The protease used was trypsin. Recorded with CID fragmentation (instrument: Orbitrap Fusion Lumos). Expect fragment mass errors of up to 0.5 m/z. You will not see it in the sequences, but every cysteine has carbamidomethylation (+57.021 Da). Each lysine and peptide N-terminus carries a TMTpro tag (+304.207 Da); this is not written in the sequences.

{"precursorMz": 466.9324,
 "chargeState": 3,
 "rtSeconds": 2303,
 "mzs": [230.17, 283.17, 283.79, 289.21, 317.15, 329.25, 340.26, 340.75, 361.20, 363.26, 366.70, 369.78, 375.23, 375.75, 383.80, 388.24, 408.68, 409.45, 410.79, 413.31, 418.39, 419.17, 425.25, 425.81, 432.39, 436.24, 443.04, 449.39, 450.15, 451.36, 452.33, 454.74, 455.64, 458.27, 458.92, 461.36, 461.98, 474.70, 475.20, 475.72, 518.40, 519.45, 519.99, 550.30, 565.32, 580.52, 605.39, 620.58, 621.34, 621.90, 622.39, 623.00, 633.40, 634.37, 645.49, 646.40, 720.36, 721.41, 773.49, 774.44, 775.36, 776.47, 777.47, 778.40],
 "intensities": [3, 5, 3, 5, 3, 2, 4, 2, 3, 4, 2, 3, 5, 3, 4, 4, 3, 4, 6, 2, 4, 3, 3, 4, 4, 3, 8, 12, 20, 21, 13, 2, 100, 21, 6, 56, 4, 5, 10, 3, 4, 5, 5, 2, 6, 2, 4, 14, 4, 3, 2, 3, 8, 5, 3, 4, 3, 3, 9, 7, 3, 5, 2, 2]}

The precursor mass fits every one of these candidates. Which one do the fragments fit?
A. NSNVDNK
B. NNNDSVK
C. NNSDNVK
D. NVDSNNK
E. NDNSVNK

D, which is NVDSNNK.

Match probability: 0.98
Fragment matches: prec-H2O+++ 461.36 | y1 451.36 | b6++ 475.20 | b3 633.40 | y2 565.32 | b2 518.40 | b4 720.36